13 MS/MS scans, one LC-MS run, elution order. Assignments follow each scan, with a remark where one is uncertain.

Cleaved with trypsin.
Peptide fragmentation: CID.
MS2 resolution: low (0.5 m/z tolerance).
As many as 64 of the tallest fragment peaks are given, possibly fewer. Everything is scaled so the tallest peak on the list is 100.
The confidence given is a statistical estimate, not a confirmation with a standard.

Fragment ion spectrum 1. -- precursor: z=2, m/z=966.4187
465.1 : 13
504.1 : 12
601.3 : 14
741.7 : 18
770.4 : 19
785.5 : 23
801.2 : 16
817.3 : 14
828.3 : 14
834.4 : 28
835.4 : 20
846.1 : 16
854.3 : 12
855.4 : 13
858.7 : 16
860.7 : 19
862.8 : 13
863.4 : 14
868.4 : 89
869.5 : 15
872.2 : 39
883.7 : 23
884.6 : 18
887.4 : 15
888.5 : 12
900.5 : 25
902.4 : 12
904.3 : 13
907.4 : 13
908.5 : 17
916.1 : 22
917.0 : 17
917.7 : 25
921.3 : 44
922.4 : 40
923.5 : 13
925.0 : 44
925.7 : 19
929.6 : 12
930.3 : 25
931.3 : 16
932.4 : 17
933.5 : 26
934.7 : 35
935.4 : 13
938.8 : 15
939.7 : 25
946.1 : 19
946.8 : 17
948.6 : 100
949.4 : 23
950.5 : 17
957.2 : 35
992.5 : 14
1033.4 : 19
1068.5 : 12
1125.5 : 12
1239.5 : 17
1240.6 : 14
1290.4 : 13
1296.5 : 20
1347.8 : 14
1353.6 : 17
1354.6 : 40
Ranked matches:
- TSSSSGAGGGGGFSGGGNNM(+15.99)LR via the M+1 peak, 0.90
Mods: oxidation on M20; Monoisotopic mass: 1929.8235 Da; Cleavages seen: 9 of 21; Precursor neutral mass: 1930.823 Da (M+1 peak); Order not fixed by the main ion series: T1-S2, S4-A7, G15-R22
Matched peaks: 817.3 [y8-NH3] | 828.3 [y19 2+] | 834.4 [y8] | 863.4 [b12] | 872.2 [y20 2+] | 921.3 [y9] | 957.2 [prec-H2O 2+] | 1068.5 [y10] | 1125.5 [y11] | 1239.5 [y13] | 1240.6 [y13 M+1] | 1296.5 [y14] | 1353.6 [y15]

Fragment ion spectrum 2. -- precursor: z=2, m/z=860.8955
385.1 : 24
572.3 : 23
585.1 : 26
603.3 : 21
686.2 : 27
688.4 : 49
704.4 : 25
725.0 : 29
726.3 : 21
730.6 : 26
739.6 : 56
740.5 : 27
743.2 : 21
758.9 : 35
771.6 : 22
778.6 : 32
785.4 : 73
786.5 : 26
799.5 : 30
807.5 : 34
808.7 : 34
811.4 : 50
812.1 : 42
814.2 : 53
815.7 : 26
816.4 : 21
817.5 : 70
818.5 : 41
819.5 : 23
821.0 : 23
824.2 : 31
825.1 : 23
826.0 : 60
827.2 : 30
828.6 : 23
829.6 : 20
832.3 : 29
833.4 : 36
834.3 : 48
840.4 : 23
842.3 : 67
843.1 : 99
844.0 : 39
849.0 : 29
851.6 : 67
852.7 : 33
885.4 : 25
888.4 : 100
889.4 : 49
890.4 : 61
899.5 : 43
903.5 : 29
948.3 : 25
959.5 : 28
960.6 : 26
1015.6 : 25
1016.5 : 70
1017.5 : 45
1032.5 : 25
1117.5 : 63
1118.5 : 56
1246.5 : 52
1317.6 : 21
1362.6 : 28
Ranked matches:
- ELC(+57.02)AETGAAEDDVLAR via the M+1 peak, 0.99
Mods: carbamidomethylation on C3; Monoisotopic mass: 1718.7781 Da; Cleavages seen: 9 of 15; Precursor neutral mass: 1719.776 Da (M+1 peak); Order not fixed by the main ion series: E1-L2, D11-R16
Matched peaks: 385.1 [b3-H2O] | 603.3 [b5] | 688.4 [y6] | 704.4 [b6] | 739.6 [y14 2+] | 817.5 [y7] | 818.5 [y7 M+1] | 832.3 [b8] | 851.6 [prec-H2O 2+] | 885.4 [b9-H2O] | 888.4 [y8] | 889.4 [y8 M+1] | 903.5 [b9] | 959.5 [y9] | 1016.5 [y10] | 1017.5 [y10 M+1] | 1032.5 [b10] | 1117.5 [y11] | 1118.5 [y11 M+1] | 1246.5 [y12] | 1317.6 [y13]

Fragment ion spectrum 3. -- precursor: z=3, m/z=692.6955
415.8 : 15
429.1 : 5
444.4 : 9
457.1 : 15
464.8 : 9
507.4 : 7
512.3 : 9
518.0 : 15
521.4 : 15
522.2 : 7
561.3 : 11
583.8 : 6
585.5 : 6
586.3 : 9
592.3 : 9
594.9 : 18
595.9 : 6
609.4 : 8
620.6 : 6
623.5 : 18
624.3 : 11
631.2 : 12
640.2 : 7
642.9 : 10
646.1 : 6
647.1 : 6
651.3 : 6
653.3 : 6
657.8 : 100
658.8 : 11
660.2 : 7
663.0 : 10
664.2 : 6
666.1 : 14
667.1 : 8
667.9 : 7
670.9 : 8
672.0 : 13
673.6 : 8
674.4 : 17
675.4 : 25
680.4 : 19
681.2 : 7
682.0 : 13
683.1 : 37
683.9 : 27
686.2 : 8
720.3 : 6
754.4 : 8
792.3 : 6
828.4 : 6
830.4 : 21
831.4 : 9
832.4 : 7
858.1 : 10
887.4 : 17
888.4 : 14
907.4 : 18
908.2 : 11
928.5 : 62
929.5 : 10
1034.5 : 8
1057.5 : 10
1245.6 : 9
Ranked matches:
- TC(+57.02)VLRPSNLFGPGDSSLVR via the M+1 peak, 0.99
Mods: carbamidomethylation on C2; Monoisotopic mass: 2074.0630 Da; Cleavages seen: 9 of 18; Precursor neutral mass: 2075.065 Da (M+1 peak); Order not fixed by the main ion series: T1-C2, L4-S7, G13-D14, S15-R19
Matched peaks: 415.8 [y8 2+] | 444.4 [y9 2+] | 464.8 [b8 2+] | 512.3 [b9-H2O 2+] | 518.0 [y10 2+] | 521.4 [b9 2+] | 561.3 [y5] | 594.9 [b10 2+] | 623.5 [b11 2+] | 631.2 [y12 2+] | 663.0 [b12-H2O 2+] | 672.0 [b12 2+] | 830.4 [y8] | 831.4 [y8 M+1] | 858.1 [y16 2+] | 887.4 [y9] | 907.4 [y17 2+] | 928.5 [b8] | 929.5 [b8 M+1] | 1034.5 [y10] | 1245.6 [b11]

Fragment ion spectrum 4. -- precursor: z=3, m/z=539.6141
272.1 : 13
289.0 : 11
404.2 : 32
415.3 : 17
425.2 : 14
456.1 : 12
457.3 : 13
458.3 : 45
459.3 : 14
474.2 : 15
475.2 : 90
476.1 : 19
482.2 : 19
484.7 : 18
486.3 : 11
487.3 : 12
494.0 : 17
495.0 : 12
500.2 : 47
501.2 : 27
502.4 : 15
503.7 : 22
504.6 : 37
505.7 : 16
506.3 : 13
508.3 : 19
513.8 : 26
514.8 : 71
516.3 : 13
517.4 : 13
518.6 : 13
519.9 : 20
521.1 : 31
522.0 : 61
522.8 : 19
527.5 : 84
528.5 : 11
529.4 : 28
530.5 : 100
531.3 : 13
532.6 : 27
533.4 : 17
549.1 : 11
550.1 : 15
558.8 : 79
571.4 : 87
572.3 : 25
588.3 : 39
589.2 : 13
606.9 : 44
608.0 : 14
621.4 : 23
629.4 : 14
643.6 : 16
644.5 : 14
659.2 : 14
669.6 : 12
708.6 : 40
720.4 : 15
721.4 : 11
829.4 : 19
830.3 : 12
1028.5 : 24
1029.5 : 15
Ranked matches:
- SLEGLTVEQALADNR via the M+1 peak, 0.99
Mods: none; Monoisotopic mass: 1614.8213 Da; Cleavages seen: 7 of 14; Precursor neutral mass: 1615.820 Da (M+1 peak); Order not fixed by the main ion series: S1-L2, E3-L5, V7-E8, Q9-A10, D13-R15
Matched peaks: 272.1 [y2-NH3] | 404.2 [y3] | 415.3 [b8 2+] | 457.3 [y4-H2O] | 475.2 [y4] | 476.1 [y4 M+1] | 500.2 [b5] | 508.3 [y9 2+] | 514.8 [b10 2+] | 558.8 [y10 2+] | 571.4 [b11 2+] | 588.3 [y5] | 589.2 [y5 M+1] | 606.9 [b12 2+] | 708.6 [y13 2+] | 829.4 [b8] | 830.3 [b8 M+1] | 1028.5 [b10] | 1029.5 [b10 M+1]

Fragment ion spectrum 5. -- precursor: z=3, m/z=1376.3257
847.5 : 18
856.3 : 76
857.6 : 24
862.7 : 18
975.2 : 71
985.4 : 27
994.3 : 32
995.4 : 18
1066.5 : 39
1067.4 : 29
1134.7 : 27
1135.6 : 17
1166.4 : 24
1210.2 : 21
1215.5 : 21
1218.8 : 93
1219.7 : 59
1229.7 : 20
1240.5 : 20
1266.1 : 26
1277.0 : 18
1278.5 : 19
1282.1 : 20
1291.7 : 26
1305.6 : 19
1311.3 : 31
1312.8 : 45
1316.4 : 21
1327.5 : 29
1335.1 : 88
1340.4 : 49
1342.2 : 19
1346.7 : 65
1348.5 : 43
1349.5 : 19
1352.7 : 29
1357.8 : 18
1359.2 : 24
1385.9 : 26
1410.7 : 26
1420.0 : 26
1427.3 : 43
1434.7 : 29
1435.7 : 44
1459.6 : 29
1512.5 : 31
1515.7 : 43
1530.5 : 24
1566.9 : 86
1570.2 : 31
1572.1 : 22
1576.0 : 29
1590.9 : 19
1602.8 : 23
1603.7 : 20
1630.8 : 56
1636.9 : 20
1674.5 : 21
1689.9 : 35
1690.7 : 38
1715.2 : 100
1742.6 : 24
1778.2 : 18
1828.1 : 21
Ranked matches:
- WASQPQPAQPSQQ(+0.98)PASPSSSEPEPLEAEVVEPVEAGQQK via the M+1 peak, 0.60
- WASQPQPAQPSQ(+0.98)QPASPSSSEPEPLEAEVVEPVEAGQQK via the M+1 peak, 0.15
- WASQPQPAQPSQQPASPSSSEPEPLEAEVVEPVEAGQQK via the M+2 peak, 0.05
- anything else, 0.20
The extra dalton could be deamidation or an isotope peak.
Precursor neutral mass: 4125.955 Da (M+1 peak)
Matched peaks, assuming the first: 856.3 [y8] | 975.2 [y18 2+] | 985.4 [y9] | 994.3 [b9] | 995.4 [b9 M+1] | 1218.8 [y23 2+] | 1312.8 [y12] | 1410.7 [y27 2+] | 1435.7 [b13] | 1512.5 [y14] | 1566.9 [y30 2+] | 1630.8 [y31 2+] | 1715.2 [y33 2+]

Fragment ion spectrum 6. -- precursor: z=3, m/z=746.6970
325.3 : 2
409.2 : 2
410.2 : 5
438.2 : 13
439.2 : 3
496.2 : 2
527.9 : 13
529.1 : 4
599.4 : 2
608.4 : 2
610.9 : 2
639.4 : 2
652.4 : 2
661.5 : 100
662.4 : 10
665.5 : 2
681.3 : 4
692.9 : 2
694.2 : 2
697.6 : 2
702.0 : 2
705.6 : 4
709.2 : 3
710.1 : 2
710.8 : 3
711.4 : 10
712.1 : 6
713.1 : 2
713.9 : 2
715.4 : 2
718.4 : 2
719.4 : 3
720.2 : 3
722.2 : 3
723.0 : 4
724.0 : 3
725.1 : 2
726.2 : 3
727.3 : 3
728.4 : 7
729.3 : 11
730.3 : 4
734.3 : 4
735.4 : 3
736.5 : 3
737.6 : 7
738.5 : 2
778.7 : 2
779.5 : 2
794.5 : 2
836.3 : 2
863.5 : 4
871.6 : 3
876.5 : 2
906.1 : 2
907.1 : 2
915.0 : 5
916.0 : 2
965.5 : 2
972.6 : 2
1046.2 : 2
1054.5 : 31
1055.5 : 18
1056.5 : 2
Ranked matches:
- GEIHSNVDYTVDLLNASDFK via the M+1 peak, 0.90
Mods: none; Monoisotopic mass: 2236.0648 Da; Cleavages seen: 4 of 19; Precursor neutral mass: 2237.069 Da (M+1 peak); Order not fixed by the main ion series: G1-L13, N15-A16, D18-K20
Matched peaks: 681.3 [y6] | 719.4 [b7-H2O] | 794.5 [y7] | 871.6 [b16 2+] | 915.0 [b17 2+]

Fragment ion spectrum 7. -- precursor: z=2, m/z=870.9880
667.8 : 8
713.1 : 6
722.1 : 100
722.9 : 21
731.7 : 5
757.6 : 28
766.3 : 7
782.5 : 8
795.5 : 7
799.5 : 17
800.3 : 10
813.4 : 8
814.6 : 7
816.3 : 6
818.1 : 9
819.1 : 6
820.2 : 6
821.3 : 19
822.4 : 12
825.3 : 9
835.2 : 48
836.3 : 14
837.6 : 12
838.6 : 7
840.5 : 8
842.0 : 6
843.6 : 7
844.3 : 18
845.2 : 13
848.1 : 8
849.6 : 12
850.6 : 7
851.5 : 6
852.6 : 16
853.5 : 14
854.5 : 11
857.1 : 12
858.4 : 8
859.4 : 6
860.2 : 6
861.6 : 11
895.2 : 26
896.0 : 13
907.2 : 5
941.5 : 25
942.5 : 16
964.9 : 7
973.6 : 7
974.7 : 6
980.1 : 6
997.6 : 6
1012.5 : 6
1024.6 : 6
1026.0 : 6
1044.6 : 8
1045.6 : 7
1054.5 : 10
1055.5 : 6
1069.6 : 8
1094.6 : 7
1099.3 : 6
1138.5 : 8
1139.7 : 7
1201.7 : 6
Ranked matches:
- LLAPEFQPSVEQLIR via the M+1 peak, 0.40
- anything else, 0.60
Precursor neutral mass: 1739.961 Da (M+1 peak)
Matched peaks: 722.1 [y12 2+] | 757.6 [y6 or y13 2+] | 799.5 [b7] | 800.3 [b7 M+1] | 844.3 [y7] | 845.2 [y7 M+1] | 861.6 [prec-H2O 2+] | 941.5 [y8] | 942.5 [y8 M+1] | 1069.6 [y9]

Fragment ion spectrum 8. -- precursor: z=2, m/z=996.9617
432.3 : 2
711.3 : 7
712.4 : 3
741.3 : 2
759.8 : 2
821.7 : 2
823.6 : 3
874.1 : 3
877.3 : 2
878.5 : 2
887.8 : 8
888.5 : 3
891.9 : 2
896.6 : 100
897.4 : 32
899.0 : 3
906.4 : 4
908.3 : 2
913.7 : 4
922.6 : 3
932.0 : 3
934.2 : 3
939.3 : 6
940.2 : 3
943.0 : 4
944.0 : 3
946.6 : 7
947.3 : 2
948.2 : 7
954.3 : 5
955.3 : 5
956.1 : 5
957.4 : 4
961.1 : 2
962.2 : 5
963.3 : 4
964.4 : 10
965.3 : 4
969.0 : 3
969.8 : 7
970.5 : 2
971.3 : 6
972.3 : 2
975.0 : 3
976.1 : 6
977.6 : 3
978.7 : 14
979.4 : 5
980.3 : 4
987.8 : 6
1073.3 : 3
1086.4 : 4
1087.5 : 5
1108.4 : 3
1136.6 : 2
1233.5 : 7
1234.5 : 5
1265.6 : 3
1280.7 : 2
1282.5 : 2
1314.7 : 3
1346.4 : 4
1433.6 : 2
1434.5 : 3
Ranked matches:
- LSPGGFSLFDTC(+57.02)YDLSGR via the M+1 peak, 0.99
Mods: carbamidomethylation on C12; Monoisotopic mass: 1990.9095 Da; Cleavages seen: 8 of 17; Precursor neutral mass: 1991.909 Da (M+1 peak); Order not fixed by the main ion series: L1-S2, P3-F6, T11-C12, Y13-D14, L15-R18
Matched peaks: 432.3 [y4] | 741.3 [b8-H2O] | 887.8 [y16-H2O 2+ or y16-NH3 2+] | 896.6 [y16 2+] | 906.4 [b9] | 954.3 [y8-NH3] | 971.3 [y8] | 972.3 [y8 M+1] | 1086.4 [y9] | 1233.5 [y10] | 1234.5 [y10 M+1] | 1282.5 [b12] | 1346.4 [y11] | 1433.6 [y12]

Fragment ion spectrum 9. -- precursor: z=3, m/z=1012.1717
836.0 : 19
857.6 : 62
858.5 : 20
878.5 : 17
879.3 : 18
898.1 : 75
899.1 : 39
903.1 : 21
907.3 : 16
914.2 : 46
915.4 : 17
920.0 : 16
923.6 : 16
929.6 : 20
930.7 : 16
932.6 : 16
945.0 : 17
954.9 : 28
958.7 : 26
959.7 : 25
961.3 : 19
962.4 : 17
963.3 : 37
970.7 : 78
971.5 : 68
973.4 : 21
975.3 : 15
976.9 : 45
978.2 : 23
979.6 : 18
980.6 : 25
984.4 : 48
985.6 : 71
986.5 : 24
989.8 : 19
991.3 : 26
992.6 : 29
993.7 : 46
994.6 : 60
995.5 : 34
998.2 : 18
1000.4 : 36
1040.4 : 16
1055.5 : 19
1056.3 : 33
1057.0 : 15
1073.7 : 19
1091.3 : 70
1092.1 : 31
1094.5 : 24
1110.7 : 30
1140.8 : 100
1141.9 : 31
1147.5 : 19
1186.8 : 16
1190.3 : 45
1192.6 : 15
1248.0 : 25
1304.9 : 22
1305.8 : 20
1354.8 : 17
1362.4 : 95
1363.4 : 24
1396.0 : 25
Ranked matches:
- YM(+15.99)DNDVVAAVILGTGTNAAYVEHANAIPK via the M+1 peak, 0.99
Mods: oxidation on M2; Monoisotopic mass: 3032.4913 Da; Cleavages seen: 11 of 28; Precursor neutral mass: 3033.493 Da (M+1 peak); Order not fixed by the main ion series: Y1-M2, A8-V10, G13-V21, E22-I27, P28-K29
Matched peaks: 857.6 [y17 2+] | 879.3 [y8] | 914.2 [y18 2+] | 970.7 [y19 2+] | 1091.3 [y22 2+] | 1094.5 [b10] | 1140.8 [y23 2+] | 1190.3 [y24 2+] | 1248.0 [y25 2+] | 1304.9 [y26 2+] | 1362.4 [y27 2+] | 1396.0 [b27 2+]

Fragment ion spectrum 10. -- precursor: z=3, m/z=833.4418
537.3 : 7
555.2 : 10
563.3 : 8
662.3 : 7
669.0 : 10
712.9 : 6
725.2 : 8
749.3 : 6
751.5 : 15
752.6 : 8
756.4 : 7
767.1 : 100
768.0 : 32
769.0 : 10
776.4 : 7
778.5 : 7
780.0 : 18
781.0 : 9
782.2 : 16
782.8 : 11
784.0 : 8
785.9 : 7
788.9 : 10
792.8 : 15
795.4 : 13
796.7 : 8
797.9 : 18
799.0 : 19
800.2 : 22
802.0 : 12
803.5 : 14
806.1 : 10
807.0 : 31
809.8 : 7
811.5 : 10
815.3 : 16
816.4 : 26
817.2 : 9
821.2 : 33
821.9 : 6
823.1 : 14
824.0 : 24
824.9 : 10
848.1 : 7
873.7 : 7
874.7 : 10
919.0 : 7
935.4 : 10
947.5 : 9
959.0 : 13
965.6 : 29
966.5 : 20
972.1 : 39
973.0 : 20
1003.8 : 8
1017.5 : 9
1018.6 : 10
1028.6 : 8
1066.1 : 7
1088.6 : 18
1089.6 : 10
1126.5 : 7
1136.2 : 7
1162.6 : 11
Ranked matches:
- VAPSSLPVTLPGDQEAWSVQLFR via the M+1 peak, 0.90
Mods: none; Monoisotopic mass: 2496.3013 Da; Cleavages seen: 9 of 22; Precursor neutral mass: 2497.304 Da (M+1 peak); Order not fixed by the main ion series: V1-S5, P7-V8, T9-L10, P11-A16, Q20-L21, F22-R23
Matched peaks: 537.3 [b6-H2O] | 555.2 [b6] | 563.3 [y4] | 662.3 [y5] | 749.3 [y6] | 751.5 [b8] | 752.6 [b8 M+1] | 767.1 [y13 2+] | 782.2 [b16 2+] | 935.4 [y7] | 947.5 [b10-H2O] | 965.6 [b10] | 966.5 [b10 M+1] | 972.1 [y17 2+] | 1028.6 [y18 2+] | 1088.6 [b21 2+]

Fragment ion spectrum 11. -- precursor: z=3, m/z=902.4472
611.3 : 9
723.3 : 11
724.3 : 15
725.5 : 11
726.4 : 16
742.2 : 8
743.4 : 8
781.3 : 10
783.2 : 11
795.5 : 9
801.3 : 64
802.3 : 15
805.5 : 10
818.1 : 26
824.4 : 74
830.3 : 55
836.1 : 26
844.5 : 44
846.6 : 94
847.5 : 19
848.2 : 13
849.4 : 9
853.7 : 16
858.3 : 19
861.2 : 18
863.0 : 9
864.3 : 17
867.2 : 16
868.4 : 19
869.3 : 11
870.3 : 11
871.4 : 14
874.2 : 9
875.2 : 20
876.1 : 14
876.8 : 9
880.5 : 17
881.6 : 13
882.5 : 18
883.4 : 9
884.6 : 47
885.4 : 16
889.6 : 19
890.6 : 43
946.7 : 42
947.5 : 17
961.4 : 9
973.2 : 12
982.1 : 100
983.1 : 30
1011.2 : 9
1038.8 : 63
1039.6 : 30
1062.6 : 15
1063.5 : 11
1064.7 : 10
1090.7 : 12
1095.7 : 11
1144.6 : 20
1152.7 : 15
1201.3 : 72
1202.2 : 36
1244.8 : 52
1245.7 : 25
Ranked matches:
- TDSPDLLASLGALSTFYEHNTPQAR via the M+1 peak, 0.85
- anything else, 0.15
Mods: none; Monoisotopic mass: 2703.3140 Da; Cleavages seen: 8 of 24; Precursor neutral mass: 2704.320 Da (M+1 peak); Order not fixed by the main ion series: T1-D2, D5-L6, S9-L10, A12-R25
Matched peaks: 611.3 [b6-H2O] | 724.3 [b7-H2O] | 742.2 [b7] | 801.3 [y22 3+] | 818.1 [y14 2+] | 830.3 [y23 3+] | 846.6 [y15 2+] | 946.7 [y17 2+] | 982.1 [y18 2+] | 1038.8 [y19 2+] | 1152.7 [y21 2+] | 1201.3 [y22 2+] | 1244.8 [y23 2+]

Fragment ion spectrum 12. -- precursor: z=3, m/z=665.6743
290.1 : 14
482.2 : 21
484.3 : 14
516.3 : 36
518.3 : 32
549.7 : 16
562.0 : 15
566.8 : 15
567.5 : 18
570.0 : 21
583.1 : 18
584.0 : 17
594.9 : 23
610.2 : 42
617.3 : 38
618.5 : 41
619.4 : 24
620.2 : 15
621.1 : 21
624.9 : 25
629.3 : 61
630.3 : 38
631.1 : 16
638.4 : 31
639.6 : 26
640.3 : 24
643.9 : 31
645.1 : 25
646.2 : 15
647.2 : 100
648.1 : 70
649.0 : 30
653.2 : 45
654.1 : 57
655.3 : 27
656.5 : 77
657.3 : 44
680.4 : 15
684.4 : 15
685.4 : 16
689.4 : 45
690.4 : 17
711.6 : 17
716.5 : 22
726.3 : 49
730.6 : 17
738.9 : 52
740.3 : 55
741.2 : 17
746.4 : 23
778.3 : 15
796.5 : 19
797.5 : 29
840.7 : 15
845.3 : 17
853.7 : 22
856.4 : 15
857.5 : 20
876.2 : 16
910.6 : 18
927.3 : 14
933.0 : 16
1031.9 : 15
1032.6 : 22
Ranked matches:
- YVNLGPIVDFC(+57.02)VVDLDR via the M+1 peak, 0.99
Mods: carbamidomethylation on C11; Monoisotopic mass: 1992.9979 Da; Cleavages seen: 8 of 16; Precursor neutral mass: 1994.001 Da (M+1 peak); Order not fixed by the main ion series: Y1-V8, D9-F10
Matched peaks: 290.1 [y2] | 518.3 [y4] | 570.0 [y9 2+] | 617.3 [y5] | 680.4 [b12-H2O 2+] | 689.4 [b12 2+] | 716.5 [y6] | 738.9 [b13 2+] | 796.5 [b14 2+] | 856.4 [b8] | 876.2 [y7] | 910.6 [b16 2+]

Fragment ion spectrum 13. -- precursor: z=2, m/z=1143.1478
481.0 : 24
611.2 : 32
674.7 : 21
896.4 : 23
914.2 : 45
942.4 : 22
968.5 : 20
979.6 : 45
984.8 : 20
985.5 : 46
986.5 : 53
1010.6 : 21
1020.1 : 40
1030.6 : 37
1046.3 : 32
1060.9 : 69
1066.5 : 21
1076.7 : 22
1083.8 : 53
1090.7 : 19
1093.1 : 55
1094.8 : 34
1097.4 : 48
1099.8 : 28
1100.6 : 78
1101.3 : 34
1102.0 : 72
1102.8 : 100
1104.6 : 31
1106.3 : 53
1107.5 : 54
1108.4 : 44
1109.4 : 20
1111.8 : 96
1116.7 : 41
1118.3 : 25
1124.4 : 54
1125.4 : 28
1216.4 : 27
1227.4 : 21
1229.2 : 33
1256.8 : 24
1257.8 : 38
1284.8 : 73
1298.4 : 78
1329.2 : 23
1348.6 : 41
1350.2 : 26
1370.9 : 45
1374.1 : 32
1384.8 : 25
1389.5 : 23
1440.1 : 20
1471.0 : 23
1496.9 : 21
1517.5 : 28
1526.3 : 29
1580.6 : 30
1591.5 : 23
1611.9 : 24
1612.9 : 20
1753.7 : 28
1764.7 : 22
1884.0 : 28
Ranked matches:
- LVDDVSALTLAEAAELSALLLR via the M+2 peak, 0.50
- anything else, 0.50
Precursor neutral mass: 2284.281 Da (M+2 peak)
Matched peaks: 611.2 [b6-H2O] | 896.4 [y8-H2O or b9-H2O] | 914.2 [b9 or y8] | 985.5 [y9] | 1227.4 [b12] | 1298.4 [b13] | 1611.9 [b16] | 1612.9 [b16 M+1]